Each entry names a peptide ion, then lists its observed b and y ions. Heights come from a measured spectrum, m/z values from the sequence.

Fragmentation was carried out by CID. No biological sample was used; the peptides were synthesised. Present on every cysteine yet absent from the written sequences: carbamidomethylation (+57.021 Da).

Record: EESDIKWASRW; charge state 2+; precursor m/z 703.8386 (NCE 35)
205.097,1 = y_1
259.092,4 = b_2
346.124,4 = b_3
353.177,2 = y_5++
361.198,6 = y_2
417.224,7 = y_6++
448.230,22 = y_3
461.151,10 = b_4
473.767,37 = y_7++
480.227,1 = b_8++
519.267,100 = y_4
523.743,1 = b_9++
531.280,4 = y_8++
574.235,15 = b_5
574.796,63 = y_9++
601.794,53 = b_10++
639.317,13 = y_10++
705.347,1 = y_5
833.442,68 = y_6
888.410,9 = b_7
946.526,35 = y_7
959.447,6 = b_8
1046.479,2 = b_9
1061.553,4 = y_8
1148.585,8 = y_9
1202.580,2 = b_10

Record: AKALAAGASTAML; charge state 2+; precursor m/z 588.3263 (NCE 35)
200.139,3 = b_2
263.142,15 = y_2
271.176,2 = b_3
292.182,1 = b_7++
334.180,4 = y_3
371.216,1 = b_9++
384.261,14 = b_4
421.740,4 = b_10++
435.227,4 = y_4
455.298,26 = b_5
457.259,54 = b_11++
522.259,31 = y_5
522.779,100 = b_12++
526.335,29 = b_6
583.356,1 = b_7
593.296,1 = y_6
650.318,16 = y_7
654.393,22 = b_8
721.355,21 = y_8
741.425,9 = b_9
792.392,14 = y_9
842.473,11 = b_10
905.476,2 = y_10
913.510,39 = b_11
976.513,5 = y_11
1044.551,19 = b_12
1104.608,1 = y_12

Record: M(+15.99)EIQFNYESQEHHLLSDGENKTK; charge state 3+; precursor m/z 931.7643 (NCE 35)
277.085,2 = b_2
310.174,1 = y_5++
376.255,1 = y_3
390.169,17 = b_3
396.198,1 = y_7++
490.298,3 = y_4
496.256,2 = y_9++
518.228,7 = b_4
552.798,1 = y_10++
619.341,4 = y_5
621.328,8 = y_11++
665.296,6 = b_5
676.362,21 = y_6
689.857,14 = y_12++
754.379,6 = y_13++
776.822,8 = b_12++
779.339,7 = b_6
791.389,4 = y_7
818.408,13 = y_14++
845.352,9 = b_13++
861.924,26 = y_15++
878.421,23 = y_8
901.894,17 = b_14++
942.403,3 = b_7
958.436,7 = b_15++
991.505,9 = y_9
1007.977,28 = y_17++
1059.465,15 = b_17++
1064.998,41 = y_18++
1071.445,5 = b_8
1104.589,4 = y_10
1138.533,100 = y_19++
1152.497,8 = b_19++
1158.477,3 = b_9
1202.562,68 = y_20++
1209.519,1 = b_20++
1241.648,10 = y_11
1259.104,61 = y_21++
1273.566,10 = b_21++
1286.536,2 = b_10
1323.625,4 = y_22++
1378.707,2 = y_12
1415.578,3 = b_11
1552.637,2 = b_12
1635.808,1 = y_14
1689.696,1 = b_13
1851.883,1 = y_16

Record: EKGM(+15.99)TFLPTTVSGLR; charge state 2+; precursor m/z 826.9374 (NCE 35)
258.145,6 = b_2
288.203,6 = y_2
315.166,2 = b_3
345.224,8 = y_3
367.214,1 = y_7++
412.205,1 = b_7++
415.740,6 = y_8++
432.257,21 = y_4
460.731,1 = b_8++
462.202,6 = b_4
472.282,2 = y_9++
511.255,2 = b_9++
531.325,20 = y_5
561.779,1 = b_10++
563.249,4 = b_5
596.340,2 = y_11++
611.313,3 = b_11++
632.373,16 = y_6
683.340,1 = b_13++
698.369,6 = y_13++
710.318,12 = b_6
733.420,12 = y_7
739.882,2 = b_14++
762.416,14 = y_14++
830.473,60 = y_8
920.455,1 = b_8
943.557,100 = y_9
1021.502,3 = b_9
1090.625,57 = y_10
1122.550,3 = b_10
1191.673,44 = y_11
1221.618,5 = b_11
1308.650,1 = b_12
1338.709,5 = y_12
1365.672,1 = b_13
1395.730,42 = y_13
1478.756,6 = b_14

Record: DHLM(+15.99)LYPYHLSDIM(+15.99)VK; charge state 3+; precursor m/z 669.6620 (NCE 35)
246.181,2 = y_2
253.093,24 = b_2
257.110,1 = b_4++
311.167,1 = y_5++
366.177,19 = b_3
393.217,4 = y_3
395.184,3 = b_6++
411.225,2 = y_7++
479.755,32 = y_8++
506.301,32 = y_4
513.213,13 = b_4
525.242,2 = b_8++
593.771,33 = b_9++
621.328,10 = y_5
626.297,25 = b_5
650.313,34 = b_10++
691.345,24 = y_11++
693.829,2 = b_11++
708.360,64 = y_6
747.887,16 = y_12++
751.343,28 = b_12++
789.360,47 = b_6
807.885,6 = b_13++
821.404,100 = y_13++
821.444,100 = y_7
877.946,72 = y_14++
881.402,13 = b_14++
886.413,2 = b_7
930.937,5 = b_15++
946.476,1 = y_15++
958.503,21 = y_8
1049.476,22 = b_8
1121.566,2 = y_9
1186.535,1 = b_9
1218.619,8 = y_10
1381.682,1 = y_11
1494.766,1 = y_12

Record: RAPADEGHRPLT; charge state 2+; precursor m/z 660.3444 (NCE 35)
228.146,2 = b_2
233.150,1 = y_2
320.656,1 = b_6++
325.198,1 = b_3
330.202,3 = y_3
349.167,1 = b_7++
396.235,2 = b_4
405.217,1 = y_7++
417.696,3 = b_8++
486.303,4 = y_4
495.747,38 = b_9++
498.249,2 = y_9++
511.262,100 = b_5
544.273,3 = b_10++
546.775,4 = y_10++
582.294,4 = y_11++
600.815,23 = b_11++
623.362,6 = y_5
640.305,21 = b_6
680.384,23 = y_6
697.326,5 = b_7
809.426,90 = y_7
834.385,6 = b_8
924.453,2 = y_8
990.486,3 = b_9
995.490,1 = y_9
1087.539,1 = b_10
1092.543,10 = y_10
1163.580,8 = y_11
1200.623,1 = b_11

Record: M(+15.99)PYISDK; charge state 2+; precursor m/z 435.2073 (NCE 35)
147.113,15 = y_1
245.095,24 = b_2
262.140,9 = y_2
313.163,5 = y_5++
349.172,100 = y_3
361.690,15 = y_6++
408.159,23 = b_3
462.256,73 = y_4
521.243,17 = b_4
608.275,5 = b_5
625.319,86 = y_5
722.372,53 = y_6
723.302,44 = b_6

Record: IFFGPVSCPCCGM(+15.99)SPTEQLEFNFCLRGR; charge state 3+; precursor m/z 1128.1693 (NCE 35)
331.182,1 = y_5++
388.242,1 = y_3
408.228,1 = b_3
461.737,2 = y_7++
465.250,2 = b_4
501.326,1 = y_4
535.272,5 = y_8++
562.302,1 = b_5
599.793,4 = y_9++
656.335,2 = y_10++
661.356,7 = y_5
661.371,7 = b_6
720.364,4 = y_11++
748.403,3 = b_7
784.886,2 = y_12++
808.425,1 = y_6
835.409,1 = y_13++
883.936,6 = y_14++
908.433,9 = b_8
922.468,2 = y_7
927.452,11 = y_15++
1000.969,3 = y_16++
1005.486,4 = b_9
1029.480,5 = y_17++
1069.536,1 = y_8
1109.495,12 = y_18++
1165.517,2 = b_10
1189.511,4 = y_19++
1198.579,1 = y_9
1238.037,100 = y_20++
1311.663,1 = y_10
1318.053,44 = y_21++
1325.548,3 = b_11
1361.569,70 = y_22++
1382.569,2 = b_12
1411.103,6 = y_23++
1439.721,4 = y_11
1459.629,48 = y_24++
1488.140,17 = y_25++
1529.604,4 = b_13
1561.674,23 = y_26++
1568.764,2 = y_12
1616.636,3 = b_14
1669.812,1 = y_13
1713.689,1 = b_15
1766.864,1 = y_14
1814.737,1 = b_16
1853.896,1 = y_15
1943.779,1 = b_17

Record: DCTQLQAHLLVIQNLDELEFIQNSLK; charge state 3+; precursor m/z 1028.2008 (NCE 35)
295.169,1 = y_5++
347.229,6 = y_3
377.113,1 = b_3
425.245,1 = y_7++
461.272,25 = y_4
477.709,1 = b_8++
505.171,1 = b_4
534.251,4 = b_9++
546.308,1 = y_9++
589.330,42 = y_5
590.793,15 = b_10++
610.830,1 = y_10++
618.255,4 = b_5
640.327,25 = b_11++
668.343,1 = y_11++
696.869,13 = b_12++
702.414,38 = y_6
724.885,1 = y_12++
746.314,2 = b_6
760.898,8 = b_13++
781.907,3 = y_13++
817.351,2 = b_7
817.920,19 = b_14++
845.936,9 = y_14++
849.483,81 = y_7
874.462,62 = b_15++
902.478,27 = y_15++
931.975,7 = b_16++
952.012,4 = y_16++
954.410,4 = b_8
978.525,69 = y_8
996.496,39 = b_17++
1053.038,19 = b_18++
1067.494,6 = b_9
1091.609,30 = y_9
1117.560,36 = b_19++
1133.626,4 = y_19++
1180.578,25 = b_10
1191.094,63 = b_20++
1220.652,18 = y_10
1233.174,2 = y_21++
1247.636,100 = b_21++
1279.646,55 = b_11
1311.665,65 = b_22++
1335.679,46 = y_11
1353.745,3 = y_23++
1368.687,28 = b_23++
1392.730,35 = b_12
1404.269,7 = y_24++
1412.203,19 = b_24++
1448.763,11 = y_12
1468.745,26 = b_25++
1520.789,9 = b_13
1562.806,15 = y_13
1634.832,2 = b_14
1690.865,8 = y_14
1747.916,2 = b_15
1803.949,3 = y_15
1862.943,1 = b_16
1903.017,1 = y_16
1991.985,1 = b_17

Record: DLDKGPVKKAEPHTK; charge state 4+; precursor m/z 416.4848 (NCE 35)
129.078,5 = y_3+++
147.113,1 = y_1
193.113,1 = y_3++
228.122,1 = y_6+++
229.118,7 = b_2
236.624,1 = b_4++
241.640,60 = y_4++
248.160,4 = y_2
265.134,1 = b_5++
270.820,1 = y_7+++
285.164,1 = b_8+++
306.161,1 = y_5++
313.661,1 = b_6++
341.680,1 = y_6++
344.145,4 = b_3
346.542,1 = y_9+++
351.541,1 = b_10+++
363.195,1 = b_7++
378.893,3 = y_10+++
385.219,6 = y_3
394.556,1 = b_11+++
397.900,9 = y_11+++
405.727,17 = y_7++
426.907,1 = b_12+++
427.243,1 = b_8++
440.598,26 = y_12+++
469.775,5 = y_8++
472.593,16 = b_13+++
478.940,100 = y_13+++
482.272,10 = y_4
491.290,3 = b_9++
506.275,8 = b_14+++
516.635,7 = y_14+++
526.809,1 = b_10++
529.262,1 = b_5
567.835,3 = y_10++
591.330,64 = b_11++
596.346,14 = y_11++
611.315,1 = y_5
626.314,1 = b_6
639.856,1 = b_12++
660.393,1 = y_12++
682.352,3 = y_6
708.386,1 = b_13++
717.907,1 = y_13++
725.383,2 = b_7
758.910,1 = b_14++
774.449,1 = y_14++
810.447,1 = y_7
853.478,1 = b_8
938.542,1 = y_8
981.573,1 = b_9